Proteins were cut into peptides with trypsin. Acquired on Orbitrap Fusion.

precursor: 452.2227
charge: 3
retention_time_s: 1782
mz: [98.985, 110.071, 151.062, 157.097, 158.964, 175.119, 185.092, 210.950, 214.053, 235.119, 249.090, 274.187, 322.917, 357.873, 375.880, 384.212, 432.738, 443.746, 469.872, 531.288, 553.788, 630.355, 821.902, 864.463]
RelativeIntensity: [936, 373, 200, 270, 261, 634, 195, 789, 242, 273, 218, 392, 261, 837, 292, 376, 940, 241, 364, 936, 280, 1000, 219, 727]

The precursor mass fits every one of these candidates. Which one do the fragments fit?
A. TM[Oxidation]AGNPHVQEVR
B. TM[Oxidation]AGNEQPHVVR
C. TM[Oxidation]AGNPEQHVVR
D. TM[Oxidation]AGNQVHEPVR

(A)
Counting the matched b and y ions gives 9 for A, 6 for B, 7 for C and 6 for D.

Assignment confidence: 99%
Peak assignments:
* 175.12 = y1
* 274.19 = y2
* 531.29 = y4
* 630.36 = y5
* 384.21 = y6++
* 864.46 = y7
* 432.74 = y7++
* 553.79 = y10++
* 249.09 = b2
* 185.09 = b2-CH4SO
* 235.12 = internal PH
* 110.07 = immonium H